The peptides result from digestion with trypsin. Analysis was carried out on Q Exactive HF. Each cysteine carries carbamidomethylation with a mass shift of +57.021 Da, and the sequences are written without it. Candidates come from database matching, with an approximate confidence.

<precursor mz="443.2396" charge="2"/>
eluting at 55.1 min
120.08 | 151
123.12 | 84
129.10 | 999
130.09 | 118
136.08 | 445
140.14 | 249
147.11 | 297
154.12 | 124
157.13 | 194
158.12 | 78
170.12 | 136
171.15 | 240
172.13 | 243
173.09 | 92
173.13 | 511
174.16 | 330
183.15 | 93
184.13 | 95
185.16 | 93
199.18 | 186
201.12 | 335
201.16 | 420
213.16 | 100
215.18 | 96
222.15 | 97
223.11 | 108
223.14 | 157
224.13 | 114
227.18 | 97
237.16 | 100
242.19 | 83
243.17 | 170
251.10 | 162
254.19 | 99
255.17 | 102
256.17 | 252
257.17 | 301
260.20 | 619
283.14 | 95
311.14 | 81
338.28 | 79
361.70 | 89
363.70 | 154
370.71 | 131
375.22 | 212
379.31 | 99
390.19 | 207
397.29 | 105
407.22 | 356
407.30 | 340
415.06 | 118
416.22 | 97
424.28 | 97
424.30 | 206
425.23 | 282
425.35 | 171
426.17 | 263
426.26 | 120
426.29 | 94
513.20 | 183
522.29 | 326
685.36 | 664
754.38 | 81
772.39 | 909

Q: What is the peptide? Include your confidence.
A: LSYFDLK - 0.99

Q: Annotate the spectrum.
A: 120.08 = imm. F, 129.10 = y1-H2O, 130.09 = y1-NH3, 136.08 = imm. Y, 147.11 = y1, 173.13 = a2, 201.12 = b2, 242.19 = y2-H2O, 243.17 = y2-NH3, 260.20 = y2, 375.22 = y3, 426.17 = int(YFD), 513.20 = int(SYFD), 522.29 = y4, 685.36 = y5, 754.38 = y6-H2O, 772.39 = y6

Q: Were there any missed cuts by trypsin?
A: None were missed.